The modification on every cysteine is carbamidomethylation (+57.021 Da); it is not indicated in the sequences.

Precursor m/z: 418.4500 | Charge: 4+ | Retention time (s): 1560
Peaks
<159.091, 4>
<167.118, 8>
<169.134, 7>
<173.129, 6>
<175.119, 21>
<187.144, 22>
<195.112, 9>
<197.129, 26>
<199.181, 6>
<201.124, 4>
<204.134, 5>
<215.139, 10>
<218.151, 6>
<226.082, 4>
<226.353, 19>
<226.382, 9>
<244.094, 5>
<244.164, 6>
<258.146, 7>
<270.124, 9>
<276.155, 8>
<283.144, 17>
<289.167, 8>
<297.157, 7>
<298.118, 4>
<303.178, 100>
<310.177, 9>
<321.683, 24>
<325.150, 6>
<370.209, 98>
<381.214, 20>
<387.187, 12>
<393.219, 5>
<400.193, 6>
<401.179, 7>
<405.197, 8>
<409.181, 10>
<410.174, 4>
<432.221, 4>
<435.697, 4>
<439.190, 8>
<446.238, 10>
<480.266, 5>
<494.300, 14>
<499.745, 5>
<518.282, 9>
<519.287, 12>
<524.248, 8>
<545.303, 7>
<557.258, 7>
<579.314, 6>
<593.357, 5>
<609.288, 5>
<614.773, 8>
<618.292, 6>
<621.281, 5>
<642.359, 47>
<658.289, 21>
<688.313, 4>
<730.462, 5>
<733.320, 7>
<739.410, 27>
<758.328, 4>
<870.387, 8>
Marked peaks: 175.119 -> y_1; 303.178 -> y_2; 432.221 -> y_3; 870.387 -> y_6; 435.697 -> y_6 2+; 499.745 -> y_7 2+; 557.258 -> y_8 2+; 614.773 -> y_9 2+; 658.289 -> y_10 2+; 439.190 -> y_10 3+; 215.139 -> a_2; 159.091 -> imm W
Best match: EILSDDKHDWEQR 99%
Modifications: none
Monoisotopic mass: 1669.7696 Da
Matched intensity: 25%
Cleavages seen: 8 of 12
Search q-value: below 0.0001
Observed mass: 1669.771 Da
Residues whose order the peaks leave open: E1-L3, H8-W10

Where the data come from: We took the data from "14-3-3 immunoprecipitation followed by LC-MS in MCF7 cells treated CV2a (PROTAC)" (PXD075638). Sample species: Homo sapiens. The sample: strain: MCF7; material: cells; extract: pan-14-3-3 immunoprecipitation. The sample was digested using trypsin. Measured on Orbitrap Exploris 480 (HCD).